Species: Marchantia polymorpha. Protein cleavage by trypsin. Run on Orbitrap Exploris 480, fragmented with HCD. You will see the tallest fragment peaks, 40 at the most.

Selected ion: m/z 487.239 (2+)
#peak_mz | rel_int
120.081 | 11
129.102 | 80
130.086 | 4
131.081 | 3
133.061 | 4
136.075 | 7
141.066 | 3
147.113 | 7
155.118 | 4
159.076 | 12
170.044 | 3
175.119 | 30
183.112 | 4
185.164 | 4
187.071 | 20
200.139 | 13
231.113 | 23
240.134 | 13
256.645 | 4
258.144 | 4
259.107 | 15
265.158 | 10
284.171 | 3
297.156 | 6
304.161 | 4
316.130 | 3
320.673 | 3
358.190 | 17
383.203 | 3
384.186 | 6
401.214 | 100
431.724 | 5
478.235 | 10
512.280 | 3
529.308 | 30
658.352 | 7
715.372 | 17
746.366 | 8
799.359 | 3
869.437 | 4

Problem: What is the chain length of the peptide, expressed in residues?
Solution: 8 residues.

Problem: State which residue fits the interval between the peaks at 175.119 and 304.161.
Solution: A difference of 129.042 is observed; it matches glutamate (E), residue mass 129.043.

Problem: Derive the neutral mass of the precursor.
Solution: The expression (m/z − 1.00728) × 2 evaluates to 972.463 Da.

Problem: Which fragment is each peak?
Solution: 120.081 -> F immonium, 159.076 -> int. GE-CO, 175.119 -> y1, 187.071 -> int. GE, 231.113 -> a2, 240.134 -> int. EK-H2O, 256.645 -> y4-NH3^2+, 258.144 -> int. EK, 259.107 -> b2, 265.158 -> y4^2+, 304.161 -> y2, 316.130 -> b3, 320.673 -> y5-H2O^2+, 358.190 -> y6^2+, 383.203 -> y3-H2O, 384.186 -> y3-NH3, 401.214 -> y3, 431.724 -> y7^2+, 478.235 -> precursor-H2O^2+, 512.280 -> y4-NH3, 529.308 -> y4, 658.352 -> y5, 715.372 -> y6, 799.359 -> b7

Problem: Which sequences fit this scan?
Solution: (-17.03)-QFGEKPER (0.99)

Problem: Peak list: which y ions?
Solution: y1, y2, y3, y4, y5, y6 and y7.

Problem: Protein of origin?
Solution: Protein TIC 100 (AXG93_4273s1270, A0A176VGH9), residues 335 to 342.

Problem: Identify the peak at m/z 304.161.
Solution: The ion at m/z 304.161 is y2, corresponding to the last 2 residues (ER), charge 1+.

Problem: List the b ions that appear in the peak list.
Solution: b2, b3 and b7.